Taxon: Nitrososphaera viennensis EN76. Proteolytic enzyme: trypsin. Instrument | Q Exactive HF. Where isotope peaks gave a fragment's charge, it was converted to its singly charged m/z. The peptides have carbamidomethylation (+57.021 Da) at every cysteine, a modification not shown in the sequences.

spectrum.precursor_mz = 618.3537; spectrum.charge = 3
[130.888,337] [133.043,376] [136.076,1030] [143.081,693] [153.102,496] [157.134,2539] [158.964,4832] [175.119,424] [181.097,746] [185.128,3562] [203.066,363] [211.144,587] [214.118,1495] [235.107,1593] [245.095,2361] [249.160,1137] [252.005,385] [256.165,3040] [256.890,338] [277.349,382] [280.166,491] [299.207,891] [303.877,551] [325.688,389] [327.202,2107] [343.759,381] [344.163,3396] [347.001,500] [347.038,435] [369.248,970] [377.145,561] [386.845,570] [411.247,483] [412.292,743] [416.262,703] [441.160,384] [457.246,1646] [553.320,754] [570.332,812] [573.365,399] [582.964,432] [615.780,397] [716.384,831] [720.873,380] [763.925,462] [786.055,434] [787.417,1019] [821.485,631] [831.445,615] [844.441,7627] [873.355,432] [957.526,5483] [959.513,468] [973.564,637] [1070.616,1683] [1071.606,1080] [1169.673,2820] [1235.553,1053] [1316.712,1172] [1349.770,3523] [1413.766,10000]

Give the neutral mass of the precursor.
The expression (m/z − 1.00728) × 3 evaluates to 1852.039 Da.

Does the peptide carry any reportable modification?
Yes, modified as follows: oxidation on M7.

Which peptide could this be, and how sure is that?
LAAALPM[Oxidation]VLLGAYHQLR, 0.99

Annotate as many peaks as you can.
mz,ion
175.119,y_1
416.262,y_3
553.320,y_4
716.384,y_5
787.417,y_6
844.441,y_7
957.526,y_8
1070.616,y_9
1169.673,y_10
1316.712,y_11
1413.766,y_12
763.925,y_13++
185.128,b_2
256.165,b_3
327.202,b_4
1349.770,y_12-CH4SO
157.134,a_2
299.207,a_4
143.081,int(AA)
211.144,int(LP)
214.118,int(AAA)
235.107,int(AY)
245.095,int(PM[Oxidation])
344.163,int(PM[Oxidation]V)
457.246,int(LPM[Oxidation]V)
570.332,int(PM[Oxidation]VLL)
136.076,immonium Y

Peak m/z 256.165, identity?
The peak at m/z 256.165 is b_3: the first 3 residues (LAA), charge 1+.